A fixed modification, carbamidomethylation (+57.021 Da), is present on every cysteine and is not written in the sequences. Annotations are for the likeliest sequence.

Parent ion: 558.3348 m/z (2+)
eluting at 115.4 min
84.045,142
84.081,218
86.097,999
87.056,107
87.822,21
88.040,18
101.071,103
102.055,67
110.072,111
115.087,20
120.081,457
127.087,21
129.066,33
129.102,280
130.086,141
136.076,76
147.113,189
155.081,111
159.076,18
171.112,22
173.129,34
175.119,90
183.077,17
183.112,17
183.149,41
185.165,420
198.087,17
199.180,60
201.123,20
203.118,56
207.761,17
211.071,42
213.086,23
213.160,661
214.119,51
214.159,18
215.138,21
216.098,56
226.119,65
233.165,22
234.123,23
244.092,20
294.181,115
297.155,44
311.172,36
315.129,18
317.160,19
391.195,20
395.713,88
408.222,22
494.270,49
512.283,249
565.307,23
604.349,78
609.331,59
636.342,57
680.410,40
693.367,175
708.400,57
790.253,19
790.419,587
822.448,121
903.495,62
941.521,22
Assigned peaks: [(175.119, "y1"), (494.270, "y4"), (565.307, "y5"), (636.342, "y6"), (693.367, "y7"), (790.419, "y8"), (395.713, "y8^2"), (903.495, "y9"), (213.160, "b2"), (185.165, "a2"), (101.071, "internal GA-CO"), (127.087, "internal PG-CO"), (129.066, "internal GA"), (155.081, "internal PG"), (226.119, "internal PGA"), (297.155, "internal PGAA"), (391.195, "internal AATF"), (86.097, "L/I immonium"), (120.081, "F immonium")]
Call: VLLPGAATFAR
Confidence in the match: firm
Modified residues: none; Molecular formula: C52H86N14O13; Monoisotopic mass: 1114.6499 Da; Error: +4.6 ppm; Share of listed intensity explained: 59%; Bonds covered: 7 of 10; From protein: Guanine nucleotide exchange factor MSS4 (RABIF, A0A674HE02); Residues: 43-53; Organism: Taeniopygia guttata; Precursor neutral mass: 1114.655 Da; Order not fixed by the main ion series: V1-L2, T8-A10

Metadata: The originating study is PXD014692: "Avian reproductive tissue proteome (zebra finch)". Source organism: Taeniopygia guttata. Experimental condition: run type: fraction series; extract: RIPA buffer protein extract, SDS-PAGE in-gel tryptic digest. The peptides come from proteins digested with trypsin. Instrument = Q Exactive; fragmentation = HCD.